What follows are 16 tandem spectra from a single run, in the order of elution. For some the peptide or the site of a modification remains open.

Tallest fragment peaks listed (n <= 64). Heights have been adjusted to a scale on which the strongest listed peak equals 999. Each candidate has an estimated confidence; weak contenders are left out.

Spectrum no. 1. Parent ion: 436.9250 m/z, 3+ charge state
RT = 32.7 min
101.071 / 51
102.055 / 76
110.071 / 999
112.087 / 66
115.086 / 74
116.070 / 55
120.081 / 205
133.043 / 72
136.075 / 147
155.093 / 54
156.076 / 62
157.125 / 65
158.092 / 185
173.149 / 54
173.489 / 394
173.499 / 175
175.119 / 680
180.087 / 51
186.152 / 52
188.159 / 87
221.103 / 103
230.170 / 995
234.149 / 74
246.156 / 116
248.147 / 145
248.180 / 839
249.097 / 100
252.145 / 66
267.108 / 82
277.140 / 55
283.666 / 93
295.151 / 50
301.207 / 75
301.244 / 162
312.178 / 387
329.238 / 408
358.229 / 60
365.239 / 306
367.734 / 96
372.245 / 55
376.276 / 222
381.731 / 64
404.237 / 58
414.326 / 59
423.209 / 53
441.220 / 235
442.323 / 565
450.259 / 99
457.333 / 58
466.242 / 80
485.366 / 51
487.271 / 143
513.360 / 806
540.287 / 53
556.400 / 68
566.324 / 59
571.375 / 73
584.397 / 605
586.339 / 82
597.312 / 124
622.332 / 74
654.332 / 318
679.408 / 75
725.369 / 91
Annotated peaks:
mz,ion
175.119,y1
312.178,y2
441.220,y3
540.287,y4
597.312,y5
654.332,y6
725.369,y7
329.238,b1
442.323,b2
513.360,b3
584.397,b4
158.092,y1-NH3
295.151,y2-NH3
423.209,y3-H2O
301.244,a1
414.326,a2
485.366,a3
556.400,a4
249.097,internal EH-H2O
267.108,internal EH
102.055,imm E
110.071,imm H
112.087,imm R-NH3
230.170,cleaved tag
Assignment: [+229.1629]-VLAAAGGVEHR
Estimated confidence: 99%
Lower-ranked matches: none
Calculated mass: 1307.7513 Da
Precursor error: +1.4 ppm
Matched intensity: 60%
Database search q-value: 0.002
From protein: Cytochrome b-c1 complex subunit 1, mitochondrial (UQCRC1, A0A4X1T0P2)

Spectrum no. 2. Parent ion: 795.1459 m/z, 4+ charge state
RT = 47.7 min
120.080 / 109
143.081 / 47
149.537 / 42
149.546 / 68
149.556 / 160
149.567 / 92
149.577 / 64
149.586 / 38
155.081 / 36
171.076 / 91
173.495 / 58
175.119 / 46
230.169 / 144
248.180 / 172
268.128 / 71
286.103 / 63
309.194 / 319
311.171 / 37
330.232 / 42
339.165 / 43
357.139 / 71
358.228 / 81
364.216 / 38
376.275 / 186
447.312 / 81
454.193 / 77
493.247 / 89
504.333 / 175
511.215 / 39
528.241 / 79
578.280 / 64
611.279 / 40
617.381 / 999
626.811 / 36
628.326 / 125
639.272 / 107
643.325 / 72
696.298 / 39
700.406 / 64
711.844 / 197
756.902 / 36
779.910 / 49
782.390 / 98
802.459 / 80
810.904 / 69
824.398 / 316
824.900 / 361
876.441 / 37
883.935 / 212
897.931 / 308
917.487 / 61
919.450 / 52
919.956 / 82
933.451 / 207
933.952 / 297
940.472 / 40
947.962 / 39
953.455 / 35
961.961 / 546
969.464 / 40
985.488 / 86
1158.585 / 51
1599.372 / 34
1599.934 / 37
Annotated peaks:
mz,ion
376.275,y1
447.312,y2
504.333,y3
617.381,y4
309.194,y4 2+
802.459,y6
917.487,y7
1158.585,y10
628.326,y11 2+
358.228,b2
643.325,b5
985.488,b8
493.247,b8 2+
578.280,b10 2+
626.811,b11 2+
711.844,b13 2+
824.398,b16 2+
897.931,b17 2+
933.451,b18 2+
961.961,b19 2+
782.390,b6-NH3
953.455,b19-NH3 2+
330.232,a2
143.081,internal P[+15.9949]G-CO
155.081,internal GP
171.076,internal P[+15.9949]G
268.128,internal P[+15.9949]GP
286.103,internal P[+15.9949]GD
339.165,internal P[+15.9949]GPA
357.139,internal AP[+15.9949]GD
454.193,internal PP[+15.9949]GAD
511.215,internal PP[+15.9949]GADG
120.080,imm F
230.169,cleaved tag
824.900,b16 2+ isotope
933.952,b18 2+ isotope
Assignment: [+229.1629]-GAP[+15.9949]GDRGEP[+15.9949]GPP[+15.9949]GPAGFAGPP[+15.9949]GADGQP[+15.9949]GAK[+229.1629]
Estimated confidence: 70%
Lower-ranked matches: none

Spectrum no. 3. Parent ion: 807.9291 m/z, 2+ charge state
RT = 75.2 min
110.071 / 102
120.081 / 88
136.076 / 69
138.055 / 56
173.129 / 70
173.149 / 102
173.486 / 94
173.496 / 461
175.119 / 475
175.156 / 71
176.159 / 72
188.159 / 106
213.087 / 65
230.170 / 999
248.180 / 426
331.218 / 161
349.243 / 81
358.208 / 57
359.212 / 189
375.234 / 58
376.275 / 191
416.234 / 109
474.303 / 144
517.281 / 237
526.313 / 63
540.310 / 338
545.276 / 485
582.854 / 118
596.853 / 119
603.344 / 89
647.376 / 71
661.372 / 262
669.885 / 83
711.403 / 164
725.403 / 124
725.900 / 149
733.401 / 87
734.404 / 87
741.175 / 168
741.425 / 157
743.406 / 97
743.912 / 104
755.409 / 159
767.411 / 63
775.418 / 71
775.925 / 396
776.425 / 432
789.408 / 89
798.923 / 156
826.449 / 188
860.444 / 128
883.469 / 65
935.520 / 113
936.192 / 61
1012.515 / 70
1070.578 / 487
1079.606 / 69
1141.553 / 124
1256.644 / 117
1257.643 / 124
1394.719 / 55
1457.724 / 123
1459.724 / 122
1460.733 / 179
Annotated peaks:
mz,ion
175.119,y1
375.234,y3
474.303,y4
603.344,y5
789.408,y7
860.444,y8
1070.578,y10
1256.644,y12
359.212,b1
416.234,b2
545.276,b3
755.409,b5
826.449,b6
883.469,b7
1012.515,b8
1141.553,b9
358.208,y3-NH3
331.218,a1
517.281,a3
798.923,precursor-H2O 2+
230.170,cleaved tag
1257.643,y12 isotope
Assignment: [+229.1629]-EGQ[+0.9840]PLAGEEVSIR
Estimated confidence: 99%
Lower-ranked matches: none
Calculated mass: 1613.8464 Da
Precursor error: -1.7 ppm
Matched intensity: 44%
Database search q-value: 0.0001

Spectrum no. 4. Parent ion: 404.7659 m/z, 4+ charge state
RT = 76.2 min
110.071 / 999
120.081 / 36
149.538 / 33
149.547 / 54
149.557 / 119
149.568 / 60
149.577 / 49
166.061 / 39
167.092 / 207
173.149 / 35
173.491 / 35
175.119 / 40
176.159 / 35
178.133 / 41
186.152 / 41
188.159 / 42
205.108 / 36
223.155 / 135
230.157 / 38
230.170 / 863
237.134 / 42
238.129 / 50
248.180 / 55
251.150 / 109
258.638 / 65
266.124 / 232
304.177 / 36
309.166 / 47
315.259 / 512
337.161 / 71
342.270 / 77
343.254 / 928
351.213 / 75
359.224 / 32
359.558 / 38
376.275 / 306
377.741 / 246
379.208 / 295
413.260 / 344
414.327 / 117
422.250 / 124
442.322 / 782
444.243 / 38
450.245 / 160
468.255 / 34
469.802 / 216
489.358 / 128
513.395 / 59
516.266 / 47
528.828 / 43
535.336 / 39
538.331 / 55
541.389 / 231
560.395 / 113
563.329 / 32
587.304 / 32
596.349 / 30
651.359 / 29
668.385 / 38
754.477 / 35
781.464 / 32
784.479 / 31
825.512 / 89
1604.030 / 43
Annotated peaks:
mz,ion
376.275,y1
489.358,y2
560.395,y3
754.477,y4
377.741,y4 2+
825.512,y5
413.260,y5 2+
469.802,y6 2+
538.331,y7 2+
359.224,y7 3+
343.254,b1
442.322,b2
541.389,b3
528.828,b7 2+
315.259,a1
414.327,a2
513.395,a3
223.155,internal HL-CO
237.134,internal VH
238.129,internal AH[+57.0215]-CO
251.150,internal HL
266.124,internal AH[+57.0215]
337.161,internal AH[+57.0215]A
379.208,internal LAH[+57.0215]
450.245,internal LAH[+57.0215]A
516.266,internal HLAH[+57.0215]
110.071,imm H
230.170,cleaved tag
359.558,y7 3+ isotope
Assignment: [+229.1629]-IVVHLAH[+57.0215]ALK[+229.1629]
Estimated confidence: 90%
Lower-ranked matches: none
Calculated mass: 1615.0339 Da
Precursor error: +0.4 ppm
Matched intensity: 80%
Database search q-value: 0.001
From protein: Acetyl-CoA acetyltransferase, mitochondrial (ACAT1, A0A4X1UYA3)

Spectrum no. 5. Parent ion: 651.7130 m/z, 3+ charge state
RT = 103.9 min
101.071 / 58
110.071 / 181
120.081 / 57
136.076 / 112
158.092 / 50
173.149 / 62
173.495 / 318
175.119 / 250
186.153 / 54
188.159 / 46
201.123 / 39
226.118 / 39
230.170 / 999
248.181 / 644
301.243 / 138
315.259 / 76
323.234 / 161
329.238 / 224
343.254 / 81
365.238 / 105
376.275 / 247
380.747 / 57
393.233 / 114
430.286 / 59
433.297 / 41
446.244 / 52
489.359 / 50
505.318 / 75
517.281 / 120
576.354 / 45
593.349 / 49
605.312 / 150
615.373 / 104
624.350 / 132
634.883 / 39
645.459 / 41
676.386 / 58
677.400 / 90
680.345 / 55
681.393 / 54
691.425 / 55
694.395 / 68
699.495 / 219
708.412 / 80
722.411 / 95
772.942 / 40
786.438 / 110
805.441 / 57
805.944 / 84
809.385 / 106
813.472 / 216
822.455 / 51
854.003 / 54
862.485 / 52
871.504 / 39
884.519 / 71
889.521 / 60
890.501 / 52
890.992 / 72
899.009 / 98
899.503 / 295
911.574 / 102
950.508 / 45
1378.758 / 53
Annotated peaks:
mz,ion
175.119,y1
645.459,y3
323.234,y3 2+
380.747,y4 2+
889.521,y5
805.441,y11 2+
343.254,b1
430.286,b2
593.349,b3
694.395,b4
822.455,b5
950.508,b6
158.092,y1-NH3
676.386,b4-H2O
315.259,a1
101.071,imm Q
136.076,imm Y
230.170,cleaved tag
805.944,y11 2+ isotope
Assignment: [+229.1629]-LSYTQQLEDLK[+229.1629]R with an M+1 precursor
Estimated confidence: 99%
Lower-ranked matches: none
Calculated mass: 1951.1144 Da
Matched intensity: 32%
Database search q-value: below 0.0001

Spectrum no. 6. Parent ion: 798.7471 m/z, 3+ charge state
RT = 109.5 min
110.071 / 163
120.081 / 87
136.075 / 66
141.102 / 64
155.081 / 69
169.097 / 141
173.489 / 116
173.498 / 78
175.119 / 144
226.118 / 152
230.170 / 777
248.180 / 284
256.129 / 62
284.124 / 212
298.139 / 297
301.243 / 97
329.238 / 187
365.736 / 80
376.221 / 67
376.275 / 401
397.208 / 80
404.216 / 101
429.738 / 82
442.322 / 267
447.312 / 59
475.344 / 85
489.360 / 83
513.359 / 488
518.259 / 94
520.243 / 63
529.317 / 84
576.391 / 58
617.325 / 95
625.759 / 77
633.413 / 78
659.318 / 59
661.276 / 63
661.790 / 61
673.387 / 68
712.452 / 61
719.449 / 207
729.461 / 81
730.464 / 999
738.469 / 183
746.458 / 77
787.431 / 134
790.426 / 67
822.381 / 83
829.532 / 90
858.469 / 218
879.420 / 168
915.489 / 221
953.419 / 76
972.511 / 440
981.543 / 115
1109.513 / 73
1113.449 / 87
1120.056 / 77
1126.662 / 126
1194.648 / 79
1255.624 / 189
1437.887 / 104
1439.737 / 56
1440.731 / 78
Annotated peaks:
mz,ion
175.119,y1
520.243,y8 2+
329.238,b1
442.322,b2
513.359,b3
738.469,b5
301.243,a1
120.081,imm F
136.075,imm Y
230.170,cleaved tag
Assignment: [+229.1629]-VLAPQVSFGPEYASEEERR with an M+1 precursor
Estimated confidence: 90%
Lower-ranked matches: none
Calculated mass: 2392.2226 Da
Matched intensity: 24%
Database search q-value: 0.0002

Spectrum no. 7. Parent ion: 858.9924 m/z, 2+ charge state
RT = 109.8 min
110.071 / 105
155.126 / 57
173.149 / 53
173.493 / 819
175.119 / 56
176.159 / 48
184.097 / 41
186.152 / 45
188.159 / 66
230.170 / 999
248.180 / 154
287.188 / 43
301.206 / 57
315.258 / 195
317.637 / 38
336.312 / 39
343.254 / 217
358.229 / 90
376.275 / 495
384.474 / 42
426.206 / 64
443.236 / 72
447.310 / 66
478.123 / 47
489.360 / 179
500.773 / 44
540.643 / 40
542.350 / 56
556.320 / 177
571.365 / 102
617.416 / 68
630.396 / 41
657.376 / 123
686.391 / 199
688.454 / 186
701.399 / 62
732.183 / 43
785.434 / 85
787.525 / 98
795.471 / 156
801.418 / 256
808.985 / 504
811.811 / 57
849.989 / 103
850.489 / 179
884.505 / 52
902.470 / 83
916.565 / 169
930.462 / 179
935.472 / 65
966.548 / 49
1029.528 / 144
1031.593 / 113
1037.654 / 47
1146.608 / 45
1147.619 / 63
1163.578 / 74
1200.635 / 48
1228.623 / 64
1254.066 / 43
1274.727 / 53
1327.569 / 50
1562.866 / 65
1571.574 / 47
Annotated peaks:
mz,ion
376.275,y1
489.360,y2
617.416,y3
688.454,y4
787.525,y5
916.565,y6
1031.593,y7
343.254,b1
571.365,b2
686.391,b3
801.418,b4
930.462,b5
1029.528,b6
1228.623,b8
315.258,a1
902.470,a5
1200.635,a8
849.989,precursor-H2O 2+
230.170,cleaved tag
850.489,precursor-H2O 2+ isotope
Assignment: [+229.1629]-LK[+100.0160]DDEVAQLK[+229.1629]
Estimated confidence: 90%
Lower-ranked matches: none
Calculated mass: 1715.9711 Da
Precursor error: -0.5 ppm
Matched intensity: 50%
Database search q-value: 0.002

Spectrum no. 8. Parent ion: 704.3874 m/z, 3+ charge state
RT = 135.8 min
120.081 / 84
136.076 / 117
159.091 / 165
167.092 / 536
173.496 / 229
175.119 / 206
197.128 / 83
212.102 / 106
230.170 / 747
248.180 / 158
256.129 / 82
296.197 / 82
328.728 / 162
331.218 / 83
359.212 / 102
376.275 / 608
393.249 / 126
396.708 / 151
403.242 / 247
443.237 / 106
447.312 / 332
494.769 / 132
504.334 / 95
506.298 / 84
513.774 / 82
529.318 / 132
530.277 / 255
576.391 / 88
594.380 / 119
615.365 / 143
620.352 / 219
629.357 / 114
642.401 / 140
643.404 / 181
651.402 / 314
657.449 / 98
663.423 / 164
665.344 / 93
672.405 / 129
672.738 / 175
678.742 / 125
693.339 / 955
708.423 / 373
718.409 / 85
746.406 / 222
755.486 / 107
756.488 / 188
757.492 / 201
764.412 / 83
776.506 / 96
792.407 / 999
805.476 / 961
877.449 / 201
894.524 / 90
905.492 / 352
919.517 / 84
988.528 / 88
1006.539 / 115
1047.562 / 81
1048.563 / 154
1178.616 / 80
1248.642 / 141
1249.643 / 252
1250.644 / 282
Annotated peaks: no ion series assigned
Assignment: no confident match

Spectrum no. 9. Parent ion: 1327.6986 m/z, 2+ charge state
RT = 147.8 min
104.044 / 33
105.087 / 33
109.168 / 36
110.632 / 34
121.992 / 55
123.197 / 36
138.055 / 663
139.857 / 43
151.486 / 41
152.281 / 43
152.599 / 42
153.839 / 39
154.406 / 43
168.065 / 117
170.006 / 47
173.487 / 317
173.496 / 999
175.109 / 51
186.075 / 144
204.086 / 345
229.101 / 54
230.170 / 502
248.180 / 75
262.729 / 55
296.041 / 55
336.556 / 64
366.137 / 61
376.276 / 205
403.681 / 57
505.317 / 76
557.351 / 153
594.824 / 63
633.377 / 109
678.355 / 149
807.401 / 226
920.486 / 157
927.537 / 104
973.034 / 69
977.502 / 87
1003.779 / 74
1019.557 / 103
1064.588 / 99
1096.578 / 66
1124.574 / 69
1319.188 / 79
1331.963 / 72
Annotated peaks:
mz,ion
376.276,y1
505.317,y2
633.377,y3
1019.557,y7
557.351,b2
927.537,b5
1064.588,b6
1319.188,precursor-NH3 2+
230.170,cleaved tag
Assignment: [+229.1629]-VK[+100.0160]LEQHVDDLEGSLEQEK[+229.1629]
Estimated confidence: 40%
Lower-ranked matches: none

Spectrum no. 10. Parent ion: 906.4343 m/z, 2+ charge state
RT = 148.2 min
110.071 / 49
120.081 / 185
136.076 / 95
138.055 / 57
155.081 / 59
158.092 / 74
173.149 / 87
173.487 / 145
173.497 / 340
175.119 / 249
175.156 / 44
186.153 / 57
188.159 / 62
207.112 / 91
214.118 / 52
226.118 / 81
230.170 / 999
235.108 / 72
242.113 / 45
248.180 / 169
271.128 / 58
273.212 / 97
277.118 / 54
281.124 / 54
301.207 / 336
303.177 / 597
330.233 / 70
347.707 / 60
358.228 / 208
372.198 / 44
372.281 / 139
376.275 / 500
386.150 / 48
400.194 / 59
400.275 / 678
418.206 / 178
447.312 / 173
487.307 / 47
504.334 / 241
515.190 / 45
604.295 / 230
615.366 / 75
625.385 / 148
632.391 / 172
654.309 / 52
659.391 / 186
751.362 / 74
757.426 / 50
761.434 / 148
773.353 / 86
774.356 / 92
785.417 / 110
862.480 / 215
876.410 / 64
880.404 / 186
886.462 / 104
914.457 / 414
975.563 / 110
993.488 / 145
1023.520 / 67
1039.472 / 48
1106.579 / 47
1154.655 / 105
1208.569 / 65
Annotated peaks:
mz,ion
175.119,y1
303.177,y3
418.206,y4
1208.569,y10
358.228,b1
604.295,b3
751.362,b4
880.404,b5
993.488,b6
1106.579,b7
158.092,y1-NH3
400.194,y4-H2O
330.233,a1
120.081,imm F
230.170,cleaved tag
Assignment: [+229.1629]-QMDFELLC[+57.0215]QN[+0.9840]GAR
Estimated confidence: 99%
Lower-ranked matches: none
Calculated mass: 1810.8545 Da
Precursor error: -0.2 ppm
Matched intensity: 35%
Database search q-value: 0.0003

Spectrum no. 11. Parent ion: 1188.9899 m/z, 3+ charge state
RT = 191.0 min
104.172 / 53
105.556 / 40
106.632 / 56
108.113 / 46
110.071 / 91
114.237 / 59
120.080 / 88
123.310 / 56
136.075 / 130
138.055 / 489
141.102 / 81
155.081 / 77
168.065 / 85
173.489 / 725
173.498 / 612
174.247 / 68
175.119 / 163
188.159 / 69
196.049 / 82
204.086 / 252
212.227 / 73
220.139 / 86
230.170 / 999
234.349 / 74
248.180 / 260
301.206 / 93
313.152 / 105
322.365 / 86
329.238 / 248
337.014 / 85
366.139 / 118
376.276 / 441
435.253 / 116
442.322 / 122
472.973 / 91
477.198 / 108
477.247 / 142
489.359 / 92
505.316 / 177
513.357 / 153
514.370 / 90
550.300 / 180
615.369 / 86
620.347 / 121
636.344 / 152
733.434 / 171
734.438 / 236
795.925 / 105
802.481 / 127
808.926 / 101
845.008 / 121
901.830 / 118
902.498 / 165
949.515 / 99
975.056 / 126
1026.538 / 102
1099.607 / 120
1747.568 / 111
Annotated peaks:
mz,ion
376.276,y1
505.316,y2
620.347,y3
845.008,y10 2+
975.056,y12 2+
1099.607,b8
550.300,b8 2+
636.344,b10 2+
136.075,imm Y
230.170,cleaved tag
Assignment: [+229.1629]-RGDEIALDATISGSPYPTITWLK[+229.1629]DEK[+229.1629] with an M+1 precursor
Estimated confidence: 90%
Lower-ranked matches: none
Calculated mass: 3562.9491 Da
Matched intensity: 28%
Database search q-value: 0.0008

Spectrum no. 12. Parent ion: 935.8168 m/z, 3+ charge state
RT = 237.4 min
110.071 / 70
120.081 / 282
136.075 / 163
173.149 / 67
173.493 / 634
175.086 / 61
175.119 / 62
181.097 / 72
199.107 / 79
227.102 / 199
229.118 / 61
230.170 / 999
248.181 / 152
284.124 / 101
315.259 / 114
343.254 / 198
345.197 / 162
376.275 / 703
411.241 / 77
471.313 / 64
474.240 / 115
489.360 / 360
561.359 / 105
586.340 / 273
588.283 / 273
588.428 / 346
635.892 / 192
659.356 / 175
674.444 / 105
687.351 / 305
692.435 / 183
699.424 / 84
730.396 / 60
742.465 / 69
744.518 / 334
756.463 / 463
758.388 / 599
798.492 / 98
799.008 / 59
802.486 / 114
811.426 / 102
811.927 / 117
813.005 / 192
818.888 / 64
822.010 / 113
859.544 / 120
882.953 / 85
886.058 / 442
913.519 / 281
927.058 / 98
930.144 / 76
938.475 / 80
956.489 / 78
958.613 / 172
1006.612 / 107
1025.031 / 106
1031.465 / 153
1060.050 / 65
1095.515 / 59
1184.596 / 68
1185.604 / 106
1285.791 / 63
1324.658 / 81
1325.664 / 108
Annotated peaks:
mz,ion
376.275,y1
489.360,y2
588.428,y3
744.518,y5
859.544,y6
1006.612,y7
811.426,y12 2+
1060.050,y17 2+
345.197,b1
474.240,b2
588.283,b3
687.351,b4
758.388,b5
956.489,b7
1184.596,b9
938.475,b7-H2O
659.356,a4
730.396,a5
930.144,precursor-NH3 3+
120.081,imm F
136.075,imm Y
230.170,cleaved tag
811.927,y12 2+ isotope
Assignment: [+229.1629]-DENVAPTVEFGPEYFDGVVIK[+229.1629] and a sodium ion in place of a proton (+21.982 Da), position not fixed by the fragments
Estimated confidence: 90%
Lower-ranked matches: none

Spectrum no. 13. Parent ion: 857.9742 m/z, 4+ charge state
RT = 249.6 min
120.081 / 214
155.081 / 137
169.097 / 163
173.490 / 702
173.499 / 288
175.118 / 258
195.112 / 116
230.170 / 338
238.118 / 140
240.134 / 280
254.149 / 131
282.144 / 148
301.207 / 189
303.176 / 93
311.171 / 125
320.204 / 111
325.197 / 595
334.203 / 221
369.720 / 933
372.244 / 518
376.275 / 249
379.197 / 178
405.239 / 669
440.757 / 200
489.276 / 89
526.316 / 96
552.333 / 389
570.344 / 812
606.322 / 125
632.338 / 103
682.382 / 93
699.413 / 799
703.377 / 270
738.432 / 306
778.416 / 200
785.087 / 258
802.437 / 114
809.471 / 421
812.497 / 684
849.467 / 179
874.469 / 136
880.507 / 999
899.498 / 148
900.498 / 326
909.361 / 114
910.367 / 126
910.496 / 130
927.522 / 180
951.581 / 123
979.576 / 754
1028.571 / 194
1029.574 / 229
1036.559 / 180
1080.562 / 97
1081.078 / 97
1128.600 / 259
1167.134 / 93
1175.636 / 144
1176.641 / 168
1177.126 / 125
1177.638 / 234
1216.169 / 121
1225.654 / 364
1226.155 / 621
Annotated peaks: no ion series assigned
Assignment: no peptide assigned

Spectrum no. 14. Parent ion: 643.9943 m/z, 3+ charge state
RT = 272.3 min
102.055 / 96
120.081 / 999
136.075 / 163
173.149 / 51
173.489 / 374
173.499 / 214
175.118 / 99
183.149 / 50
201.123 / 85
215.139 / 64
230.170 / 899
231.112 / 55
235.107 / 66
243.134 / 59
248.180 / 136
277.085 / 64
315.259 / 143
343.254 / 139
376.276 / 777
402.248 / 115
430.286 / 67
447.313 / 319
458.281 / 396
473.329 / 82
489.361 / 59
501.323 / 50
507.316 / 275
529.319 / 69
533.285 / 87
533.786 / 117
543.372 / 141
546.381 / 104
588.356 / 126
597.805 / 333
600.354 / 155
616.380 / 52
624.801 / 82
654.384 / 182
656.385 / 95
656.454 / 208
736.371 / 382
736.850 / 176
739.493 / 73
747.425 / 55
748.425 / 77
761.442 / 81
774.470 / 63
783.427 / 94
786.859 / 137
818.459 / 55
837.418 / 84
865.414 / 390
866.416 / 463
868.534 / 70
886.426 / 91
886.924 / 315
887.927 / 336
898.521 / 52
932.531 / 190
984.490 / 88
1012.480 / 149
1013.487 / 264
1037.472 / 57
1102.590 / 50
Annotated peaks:
mz,ion
376.276,y1
507.316,y2
654.384,y3
533.285,y6 2+
597.805,y7 2+
736.850,y9 2+
343.254,b1
458.281,b2
736.371,b4
865.414,b5
1012.480,b6
315.259,a1
430.286,a2
837.418,a5
984.490,a6
102.055,imm E
120.081,imm F
136.075,imm Y
230.170,cleaved tag
Assignment: [+229.1629]-IDYDEFLEFMK[+229.1629] and a sodium ion in place of a proton (+21.982 Da), position not fixed by the fragments
Estimated confidence: 90%
Lower-ranked matches: none
From protein: Troponin C, slow skeletal and cardiac muscles (TNNC1, P63317)

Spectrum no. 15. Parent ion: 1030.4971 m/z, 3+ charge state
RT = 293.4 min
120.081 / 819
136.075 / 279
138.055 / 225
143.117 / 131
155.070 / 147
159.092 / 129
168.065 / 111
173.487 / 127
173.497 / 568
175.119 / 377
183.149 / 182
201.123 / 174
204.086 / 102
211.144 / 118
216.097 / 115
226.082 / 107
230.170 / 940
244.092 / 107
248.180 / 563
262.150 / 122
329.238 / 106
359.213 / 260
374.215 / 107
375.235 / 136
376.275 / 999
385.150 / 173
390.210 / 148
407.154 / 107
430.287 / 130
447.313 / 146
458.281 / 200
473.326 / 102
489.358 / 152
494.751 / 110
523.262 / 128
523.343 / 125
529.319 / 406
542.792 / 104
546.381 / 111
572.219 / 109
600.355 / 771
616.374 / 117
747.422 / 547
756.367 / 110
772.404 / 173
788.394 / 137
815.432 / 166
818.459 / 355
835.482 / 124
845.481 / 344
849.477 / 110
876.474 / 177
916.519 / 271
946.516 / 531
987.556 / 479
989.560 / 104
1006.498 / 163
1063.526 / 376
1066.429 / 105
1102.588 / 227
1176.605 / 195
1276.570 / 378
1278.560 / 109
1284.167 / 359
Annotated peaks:
mz,ion
175.119,y1
390.210,y3
1066.429,y9
1276.570,y11
772.404,b5
1006.498,b7
1063.526,b8
1176.605,b9
120.081,imm F
136.075,imm Y
159.092,imm W
230.170,cleaved tag
Assignment: [+229.1629]-QLGEDFSGIYC[+57.0215]SLLPLGC[+57.0215]WSADSQR with an M+1 precursor
Estimated confidence: 85%
Lower-ranked matches: none
Calculated mass: 3087.4633 Da
Matched intensity: 26%
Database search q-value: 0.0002

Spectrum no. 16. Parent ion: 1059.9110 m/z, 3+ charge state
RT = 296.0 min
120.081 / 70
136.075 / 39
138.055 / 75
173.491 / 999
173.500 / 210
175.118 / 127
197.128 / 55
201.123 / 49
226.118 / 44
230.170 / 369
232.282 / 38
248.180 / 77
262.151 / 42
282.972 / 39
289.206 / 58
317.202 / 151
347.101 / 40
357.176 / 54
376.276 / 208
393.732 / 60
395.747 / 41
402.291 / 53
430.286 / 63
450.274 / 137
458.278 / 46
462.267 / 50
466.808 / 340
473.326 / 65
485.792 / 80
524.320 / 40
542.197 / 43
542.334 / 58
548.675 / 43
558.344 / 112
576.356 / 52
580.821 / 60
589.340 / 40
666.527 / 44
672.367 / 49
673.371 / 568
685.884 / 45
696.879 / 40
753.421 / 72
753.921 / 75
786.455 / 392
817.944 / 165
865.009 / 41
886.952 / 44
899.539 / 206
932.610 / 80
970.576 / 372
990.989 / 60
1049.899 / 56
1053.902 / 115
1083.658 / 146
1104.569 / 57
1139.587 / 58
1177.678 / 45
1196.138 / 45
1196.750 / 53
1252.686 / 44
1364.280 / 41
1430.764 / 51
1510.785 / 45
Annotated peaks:
mz,ion
175.118,y1
786.455,y7
393.732,y7 2+
899.539,y8
450.274,y8 2+
970.576,y9
485.792,y9 2+
1139.587,b18 2+
1196.138,b19 2+
886.952,y17-NH3 2+
685.884,b9-NH3 2+
1053.902,precursor-NH3 3+
230.170,cleaved tag
Assignment: [+229.1629]-K[+229.1629]HSTSVSTTGSSNTLEMALSSPRLAR with an M+1 precursor
Estimated confidence: 55%
Lower-ranked matches: none

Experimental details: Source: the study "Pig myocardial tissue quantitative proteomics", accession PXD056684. Organism of origin: Sus scrofa domesticus. Sample conditions: strain: Large White; material: myocardial tissue. The protease here was trypsin. Data were collected with HCD fragmentation on Orbitrap Fusion.